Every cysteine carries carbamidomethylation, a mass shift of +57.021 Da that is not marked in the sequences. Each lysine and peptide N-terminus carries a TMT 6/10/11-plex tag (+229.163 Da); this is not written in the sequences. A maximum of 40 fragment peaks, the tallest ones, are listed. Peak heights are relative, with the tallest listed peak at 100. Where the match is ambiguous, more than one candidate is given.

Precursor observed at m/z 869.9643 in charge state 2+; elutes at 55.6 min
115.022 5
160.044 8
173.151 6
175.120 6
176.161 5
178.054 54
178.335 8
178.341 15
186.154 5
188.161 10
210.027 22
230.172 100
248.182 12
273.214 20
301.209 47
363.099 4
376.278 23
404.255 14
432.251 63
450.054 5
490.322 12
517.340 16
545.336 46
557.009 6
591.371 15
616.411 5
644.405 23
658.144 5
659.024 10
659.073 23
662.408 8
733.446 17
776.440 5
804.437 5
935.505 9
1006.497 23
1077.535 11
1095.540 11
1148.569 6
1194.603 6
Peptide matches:
1. AMLVCSDAATNK: secure, 99%
Formula: C67[13C]8H129N17[15N]2O23S2 | Calculated monoisotopic mass: 1737.9159 Da | Matched intensity: 70% | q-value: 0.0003 | Source protein: Semaphorin-7A (SEMA7A, O75326) | Residues: 287-298 | Measured neutral mass: 1737.914 Da | Residues the ladder does not order: S6-D7
Matched peaks:
tag ion 230.172
a_1 273.214
b_1 301.209
internal-CSD 363.099
y_1 376.278
a_2 404.255
b_2 432.251
y_2 490.322
a_3 517.340
b_3 545.336
y_3 591.371
a_4 616.411
b_4 644.405
y_4 662.408
y_5 733.446
a_5 776.440
b_5 804.437
y_7 935.505
b_7 1006.497
b_8 1077.535
y_8 1095.540
b_9 1148.569
y_9 1194.603

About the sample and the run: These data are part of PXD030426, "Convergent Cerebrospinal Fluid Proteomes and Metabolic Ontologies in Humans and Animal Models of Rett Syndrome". The study's record names Homo sapiens and Rattus norvegicus. Digestion: trypsin. Instrument used: Orbitrap Fusion Lumos. Fragmentation used: HCD.